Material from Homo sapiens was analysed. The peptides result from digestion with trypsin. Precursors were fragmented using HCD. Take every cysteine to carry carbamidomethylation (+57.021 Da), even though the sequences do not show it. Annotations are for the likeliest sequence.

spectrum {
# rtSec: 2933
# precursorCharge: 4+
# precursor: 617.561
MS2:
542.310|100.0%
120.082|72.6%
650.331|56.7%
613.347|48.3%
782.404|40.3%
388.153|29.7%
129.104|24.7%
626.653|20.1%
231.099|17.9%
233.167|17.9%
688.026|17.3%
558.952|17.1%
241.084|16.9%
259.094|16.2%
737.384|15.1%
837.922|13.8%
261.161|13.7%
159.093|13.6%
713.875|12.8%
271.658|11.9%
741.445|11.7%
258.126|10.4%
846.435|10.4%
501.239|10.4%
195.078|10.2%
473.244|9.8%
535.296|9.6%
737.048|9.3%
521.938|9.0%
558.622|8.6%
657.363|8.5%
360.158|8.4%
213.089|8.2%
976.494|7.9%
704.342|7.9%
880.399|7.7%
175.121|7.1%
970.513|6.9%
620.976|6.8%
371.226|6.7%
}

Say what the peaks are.
175.121 (y1) | 542.310 (y5) | 271.658 (y5++) | 613.347 (y6) | 741.445 (y7) | 371.226 (y7++) | 970.513 (y9) | 535.296 (y10++) | 713.875 (y13++) | 782.404 (y14++) | 521.938 (y14+++) | 846.435 (y15++) | 626.653 (y16+++) | 650.331 (y17+++) | 688.026 (y18+++) | 737.048 (y19+++) | 259.094 (b2) | 837.922 (y15-NH3++) | 241.084 (b2-H2O) | 388.153 (b3-H2O) | 501.239 (b4-H2O) | 231.099 (a2) | 233.167 (internal FL-CO) | 258.126 (internal AW) | 261.161 (internal FL) | 120.082 (imm F) | 159.093 (imm W) | 737.384 (y19+++ M+1)

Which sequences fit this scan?
* EEFLAWQHDLEVNDKAPAQAR 99%

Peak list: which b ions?
b2.